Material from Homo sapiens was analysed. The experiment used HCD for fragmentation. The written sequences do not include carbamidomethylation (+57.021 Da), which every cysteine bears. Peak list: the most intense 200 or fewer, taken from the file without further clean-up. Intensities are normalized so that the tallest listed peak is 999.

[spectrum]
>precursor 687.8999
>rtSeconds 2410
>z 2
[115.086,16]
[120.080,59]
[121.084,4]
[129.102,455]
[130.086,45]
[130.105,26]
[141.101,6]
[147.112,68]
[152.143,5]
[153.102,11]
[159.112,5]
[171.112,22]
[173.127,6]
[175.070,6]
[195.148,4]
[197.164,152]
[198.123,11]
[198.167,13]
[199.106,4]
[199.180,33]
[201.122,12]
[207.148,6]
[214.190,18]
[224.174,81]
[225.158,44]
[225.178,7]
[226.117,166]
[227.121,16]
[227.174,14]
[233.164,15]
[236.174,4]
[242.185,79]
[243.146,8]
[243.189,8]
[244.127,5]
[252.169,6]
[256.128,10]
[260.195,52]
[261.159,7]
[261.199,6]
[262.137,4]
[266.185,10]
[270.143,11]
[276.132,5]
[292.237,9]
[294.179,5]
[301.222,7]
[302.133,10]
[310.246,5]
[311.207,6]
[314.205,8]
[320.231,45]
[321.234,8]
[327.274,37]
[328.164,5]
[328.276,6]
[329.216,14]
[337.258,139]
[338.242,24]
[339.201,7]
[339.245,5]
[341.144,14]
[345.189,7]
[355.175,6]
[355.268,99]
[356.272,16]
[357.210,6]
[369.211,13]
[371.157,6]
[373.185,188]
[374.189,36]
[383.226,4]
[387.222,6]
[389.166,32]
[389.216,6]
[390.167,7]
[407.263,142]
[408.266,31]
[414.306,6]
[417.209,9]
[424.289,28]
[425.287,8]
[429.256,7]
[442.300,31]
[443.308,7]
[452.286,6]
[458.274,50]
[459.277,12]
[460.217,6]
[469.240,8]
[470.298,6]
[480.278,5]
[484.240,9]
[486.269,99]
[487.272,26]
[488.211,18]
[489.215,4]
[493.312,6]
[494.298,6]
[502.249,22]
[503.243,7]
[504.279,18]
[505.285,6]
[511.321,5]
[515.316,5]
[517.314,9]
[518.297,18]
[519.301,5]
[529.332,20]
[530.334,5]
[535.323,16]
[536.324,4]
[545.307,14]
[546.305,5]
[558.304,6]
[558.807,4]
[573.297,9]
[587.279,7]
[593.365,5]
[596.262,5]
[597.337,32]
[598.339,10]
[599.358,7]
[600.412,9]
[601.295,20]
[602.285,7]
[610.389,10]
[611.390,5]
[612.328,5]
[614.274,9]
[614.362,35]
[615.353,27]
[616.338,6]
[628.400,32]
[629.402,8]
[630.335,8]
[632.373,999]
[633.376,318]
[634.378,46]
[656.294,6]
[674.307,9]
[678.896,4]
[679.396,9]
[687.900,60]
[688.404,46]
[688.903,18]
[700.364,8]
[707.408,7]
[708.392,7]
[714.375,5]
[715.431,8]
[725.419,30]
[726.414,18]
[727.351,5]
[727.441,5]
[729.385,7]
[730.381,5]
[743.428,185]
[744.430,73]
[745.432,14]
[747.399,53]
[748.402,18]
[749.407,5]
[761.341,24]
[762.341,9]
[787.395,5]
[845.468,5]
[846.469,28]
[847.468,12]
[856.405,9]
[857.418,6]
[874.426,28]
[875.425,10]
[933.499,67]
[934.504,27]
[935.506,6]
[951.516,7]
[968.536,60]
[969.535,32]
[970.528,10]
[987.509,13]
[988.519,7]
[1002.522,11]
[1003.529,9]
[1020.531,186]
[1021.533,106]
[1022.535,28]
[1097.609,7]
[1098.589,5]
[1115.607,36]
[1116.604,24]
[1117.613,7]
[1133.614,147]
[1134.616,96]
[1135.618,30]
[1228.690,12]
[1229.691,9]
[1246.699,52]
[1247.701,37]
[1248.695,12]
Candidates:
- KLISSVDPQFLK [secure]
Calculated monoisotopic mass: 1373.7919 Da | Mass error: -4.8 ppm | Explained intensity: 83% | From protein: Protein PBDC1 (PBDC1, Q9BVG4) | Residues: 52-63 | Species: Homo sapiens | Observed mass: 1373.785 Da | Residues whose order the peaks leave open: none
Fragment ions: y5 632.37; y1-H2O 129.10; y5 13C 633.38; internal PQF 373.19; y9 1020.53; b7 743.43; internal PQ 226.12; y10 1133.61; y3 407.26; b3-H2O 337.26; y9 13C 1021.53; b3 355.27; internal PQFL 486.27; y10 13C 1134.62; b2-H2O 224.17; b2 242.19; b7 13C 744.43; y1 147.11; y8 933.50; b9 968.54; precursor^2+ 687.90; Imm-F 120.08; y6 747.40; y11 1246.70; y2 260.20; y5 13C2 634.38; precursor^2+ 13C 688.40; y1-NH3 130.09; b2-NH3 225.16; y11 13C 1247.70; a3 327.27; internal PQF 13C 374.19; b10 1115.61; internal LI-CO 199.18; b9 13C 969.54; internal SSVD 389.17; b6 628.40; y3 13C 408.27; b4 442.30; b7-H2O 725.42; y10 13C2 1135.62; b4-H2O 424.29; y7 846.47; y9 13C2 1022.54; y8 13C 934.50; y5-NH3 615.35; y1-H2O 13C 130.11; internal PQFL 13C 487.27; b3-NH3 338.24; b10 13C 1116.60; b5 529.33; internal DPQF 488.21; a2 214.19; y6 13C 748.40; y4-NH3 518.30; precursor^2+ 13C2 688.90; y4 535.32; internal PQ 13C 227.12; b3 13C 356.27; internal FL-CO 233.16; b7 13C2 745.43; internal LI 227.17; internal DPQ 341.14; internal IS 201.12; y7 13C 847.47; b11 1228.69; y11 13C2 1248.70; y9-H2O 1002.52; internal PQ-CO 198.12; internal SVD 302.13; b6-H2O 610.39; y9-H2O 13C 1003.53; y4-H2O 517.31; b11 13C 1229.69; b6 13C 629.40; a7 715.43; b2 13C 243.19; internal LIS 314.21; b9-NH3 951.52; b10 13C2 1117.61; b2-H2O 13C 225.18; y6-H2O 729.39; internal SSVD 13C 390.17; internal FL 261.16; b4 13C 443.31; a3 13C 328.28; b10^2+ 558.30; y2 13C 261.20; internal QFL 389.22; internal IS-CO 173.13; internal ISSV 387.22; y8 13C2 935.51; internal SS 175.07; a4 414.31; internal QF 276.13; y4-NH3 13C 519.30; b5-H2O 511.32; y6 13C2 749.41; b3-NH3 13C 339.25; b6-H2O 13C 611.39; b5 13C 530.33; Imm-F 13C 121.08; b10^2+ 13C 558.81; precursor-H2O^2+ 678.90; y4 13C 536.32; internal DPQF 13C 489.22